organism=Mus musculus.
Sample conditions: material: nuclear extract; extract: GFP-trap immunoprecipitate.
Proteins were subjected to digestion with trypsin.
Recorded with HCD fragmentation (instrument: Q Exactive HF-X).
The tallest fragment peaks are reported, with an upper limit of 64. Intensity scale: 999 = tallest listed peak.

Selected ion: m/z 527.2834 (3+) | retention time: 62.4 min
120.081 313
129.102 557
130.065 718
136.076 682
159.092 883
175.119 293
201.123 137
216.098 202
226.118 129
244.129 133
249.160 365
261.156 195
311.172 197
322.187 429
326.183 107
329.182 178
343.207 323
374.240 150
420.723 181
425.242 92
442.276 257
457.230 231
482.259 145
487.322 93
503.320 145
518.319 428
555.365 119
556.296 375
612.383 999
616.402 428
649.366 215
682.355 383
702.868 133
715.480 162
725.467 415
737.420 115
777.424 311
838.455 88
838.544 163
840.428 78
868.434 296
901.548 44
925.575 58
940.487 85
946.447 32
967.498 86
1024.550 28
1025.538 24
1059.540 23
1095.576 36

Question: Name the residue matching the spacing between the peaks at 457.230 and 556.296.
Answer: A gap of 99.066 fits valine (V), residue mass 99.068.

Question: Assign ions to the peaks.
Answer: y2 +NK at 261.156, y3 +I at 374.240, y4 +I at 487.322, y6 +SY at 737.420, y7 +T at 838.455, y8 +W at 1024.550, b3 +RNW at 457.230, b4 +V at 556.296, y1-H2O at 129.102, y2-NH3 at 244.129, immonium Y at 136.076, immonium W at 159.092

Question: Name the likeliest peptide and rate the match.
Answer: RNWVWTSYIINK (confidence 0.99)
Probably mixed in: QSLLGLVPAR/2 at m/z 527.32, with y1 at 175.119, b2 at 216.098, b3 at 329.182, y3 at 343.207, y4 at 442.276, y5 at 555.365, y6 at 612.383, y7 at 725.467